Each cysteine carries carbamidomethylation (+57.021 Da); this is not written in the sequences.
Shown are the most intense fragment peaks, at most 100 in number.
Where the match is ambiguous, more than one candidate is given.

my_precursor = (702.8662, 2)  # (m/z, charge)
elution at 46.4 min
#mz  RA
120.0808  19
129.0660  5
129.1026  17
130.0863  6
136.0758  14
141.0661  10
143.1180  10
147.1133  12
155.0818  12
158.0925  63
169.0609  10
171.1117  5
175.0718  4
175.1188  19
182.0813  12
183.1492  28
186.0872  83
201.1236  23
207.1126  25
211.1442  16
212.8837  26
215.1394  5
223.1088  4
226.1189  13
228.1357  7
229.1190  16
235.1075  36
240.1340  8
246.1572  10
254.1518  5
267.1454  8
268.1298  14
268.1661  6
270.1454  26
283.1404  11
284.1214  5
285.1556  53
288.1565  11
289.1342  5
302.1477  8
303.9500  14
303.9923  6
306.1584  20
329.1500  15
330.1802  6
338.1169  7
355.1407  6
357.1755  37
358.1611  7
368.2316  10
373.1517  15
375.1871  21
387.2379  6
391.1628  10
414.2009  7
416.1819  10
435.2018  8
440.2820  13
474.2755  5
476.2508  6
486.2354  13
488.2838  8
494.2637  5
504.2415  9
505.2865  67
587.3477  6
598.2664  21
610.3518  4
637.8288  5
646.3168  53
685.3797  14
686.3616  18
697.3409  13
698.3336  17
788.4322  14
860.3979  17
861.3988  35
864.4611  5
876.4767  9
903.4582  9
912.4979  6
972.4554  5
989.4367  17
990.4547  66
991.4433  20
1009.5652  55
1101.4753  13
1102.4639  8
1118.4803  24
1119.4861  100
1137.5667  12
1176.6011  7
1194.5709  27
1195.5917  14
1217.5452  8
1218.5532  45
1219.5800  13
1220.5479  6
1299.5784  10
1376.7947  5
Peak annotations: 120.0808 = F immonium, 158.0925 = y1-17, 175.1188 = y1, 183.1492 = a2, 211.1442 = b2, 246.1572 = y2, 268.1661 = b3, 488.2838 = y4, 587.3477 = y5, 646.3168 = y12^2, 788.4322 = y7, 903.4582 = y8, 1137.5667 = y10, 1194.5709 = y11
Top hit: LPGFSDSNVIEAR 90%
PTMs: none; Calculated mass: 1403.7045 Da; Error: +9.5 ppm; Matched intensity: 17%; Cleavages seen: 9 of 12; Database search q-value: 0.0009; From protein: Isoform 3 of Lysyl oxidase homolog 3 (LOXL3, P58215-3); Species: Homo sapiens; Precursor neutral mass: 1403.718 Da
Further peaks fit a co-eluting peptide: NAVEEYVYEMR [z=2] - 186.0872 = b2, 285.1556 = b3, 306.1584 = y2, 414.2009 = b4, 435.2018 = y3, 598.2664 = y4, 860.3979 = y6, 989.4367 = y7, 1118.4803 = y8, 1217.5452 = y9

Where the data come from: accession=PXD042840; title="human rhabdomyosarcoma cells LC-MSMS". The sample was prepared from Homo sapiens. The protease here was trypsin. These are HCD spectra acquired on Q Exactive HF.